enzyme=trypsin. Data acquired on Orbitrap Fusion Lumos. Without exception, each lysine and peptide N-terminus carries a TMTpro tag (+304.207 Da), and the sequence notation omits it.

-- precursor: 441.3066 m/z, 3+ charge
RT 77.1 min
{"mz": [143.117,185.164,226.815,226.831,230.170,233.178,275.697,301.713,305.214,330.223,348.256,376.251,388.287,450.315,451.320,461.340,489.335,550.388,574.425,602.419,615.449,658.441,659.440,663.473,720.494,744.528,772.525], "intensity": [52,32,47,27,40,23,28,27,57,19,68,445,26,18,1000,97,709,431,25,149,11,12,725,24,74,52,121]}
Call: AIIGLVK
Match confidence: 99%
Chemical formula: C50[13C]14H114N10[15N]4O14
Theoretical neutral mass: 1320.8990 Da
Precursor mass error: -0.8 ppm
Intensity explained: 92%
Stretches of unproven order: none
Matched peaks: {"451.32": "y1", "659.44": "b4", "489.34": "b2", "376.25": "b1", "550.39": "y2", "602.42": "b3", "772.53": "b5", "461.34": "a2", "720.49": "y4", "348.26": "a1", "305.21": "whole tag", "744.53": "a5", "275.70": "y2++", "574.43": "a3", "663.47": "y3"}